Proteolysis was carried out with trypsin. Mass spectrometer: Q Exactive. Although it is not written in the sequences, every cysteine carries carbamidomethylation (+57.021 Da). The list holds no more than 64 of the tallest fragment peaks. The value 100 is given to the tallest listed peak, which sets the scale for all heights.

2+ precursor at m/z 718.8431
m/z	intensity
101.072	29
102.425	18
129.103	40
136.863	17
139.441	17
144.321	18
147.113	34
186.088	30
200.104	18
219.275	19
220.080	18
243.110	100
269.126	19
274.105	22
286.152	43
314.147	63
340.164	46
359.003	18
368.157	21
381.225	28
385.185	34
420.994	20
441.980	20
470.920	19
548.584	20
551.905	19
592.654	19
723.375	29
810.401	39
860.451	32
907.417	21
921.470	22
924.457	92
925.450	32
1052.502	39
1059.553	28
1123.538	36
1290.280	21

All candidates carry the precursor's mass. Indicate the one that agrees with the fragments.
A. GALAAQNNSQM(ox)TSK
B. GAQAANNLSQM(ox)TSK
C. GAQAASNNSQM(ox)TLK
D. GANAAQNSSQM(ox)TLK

D
Matching the b and y ions to the spectrum gives 1 for A, 3 for B, 2 for C and 9 for D.

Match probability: 99%
Peak assignments: a_2 at 101.072, y_1-18 at 129.103, y_1 at 147.113, internal AN at 186.088, internal AQ at 200.104, b_3 at 243.110, a_4 at 286.152, b_4 at 314.147, b_5-17 at 368.157, b_5 at 385.185, y_6 at 723.375, y_7 at 810.401, y_8-64 at 860.451, y_8-17 at 907.417, y_8 at 924.457, y_9 at 1052.502, y_10-64 at 1059.553, y_10 at 1123.538